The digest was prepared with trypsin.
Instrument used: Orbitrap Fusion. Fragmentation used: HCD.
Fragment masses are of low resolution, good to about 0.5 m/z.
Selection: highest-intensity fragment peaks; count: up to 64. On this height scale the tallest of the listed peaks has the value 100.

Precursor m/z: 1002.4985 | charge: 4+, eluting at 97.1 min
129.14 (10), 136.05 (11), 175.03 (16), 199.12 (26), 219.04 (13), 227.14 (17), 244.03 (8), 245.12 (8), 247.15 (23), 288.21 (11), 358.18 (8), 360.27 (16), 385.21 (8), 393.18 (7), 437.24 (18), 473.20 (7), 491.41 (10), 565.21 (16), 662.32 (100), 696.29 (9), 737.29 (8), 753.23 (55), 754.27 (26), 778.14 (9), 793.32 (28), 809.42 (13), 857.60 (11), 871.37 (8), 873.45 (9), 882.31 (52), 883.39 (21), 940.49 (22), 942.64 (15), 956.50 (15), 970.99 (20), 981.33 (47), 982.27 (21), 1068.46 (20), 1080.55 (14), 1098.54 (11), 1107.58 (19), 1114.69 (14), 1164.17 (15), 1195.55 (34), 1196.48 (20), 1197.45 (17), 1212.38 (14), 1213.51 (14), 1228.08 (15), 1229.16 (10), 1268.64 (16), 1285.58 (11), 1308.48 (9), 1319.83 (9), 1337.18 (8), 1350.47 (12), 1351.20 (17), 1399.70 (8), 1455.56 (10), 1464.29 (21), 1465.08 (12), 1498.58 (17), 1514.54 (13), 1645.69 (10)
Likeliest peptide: LIAEAMDKVGKEGVITVEDGTGLQDELDVVEGMQFDR
Probability: 99%
PTMs: none
Theoretical neutral mass: 4005.9551 Da
Mass error: +2.4 ppm
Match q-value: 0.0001
Annotation:
| m/z | ion |
|---|---|
| 175.03 | y1 |
| 199.12 | a2 |
| 219.04 | y3^2 |
| 227.14 | b2 |
| 437.24 | y3 |
| 491.41 | y8^2 |
| 565.21 | y4 |
| 696.29 | y5 |
| 753.23 | y6 |
| 754.27 | y6 M+1 |
| 778.14 | b15^2 |
| 857.60 | b25^3 |
| 882.31 | y7 |
| 883.39 | y7 M+1 |
| 942.64 | b18^2 |
| 981.33 | y8 |
| 982.27 | y8 M+1 |
| 1080.55 | y9 |
| 1107.58 | b22^2 |
| 1164.17 | b23^2 |
| 1195.55 | y10 |
| 1196.48 | y10 M+1 |
| 1228.08 | b24^2 |
| 1268.64 | b12-NH3 |
| 1285.58 | b12 or b25^2 |
| 1308.48 | y11 |
| 1350.47 | b26^2 |
| 1464.29 | b28^2 |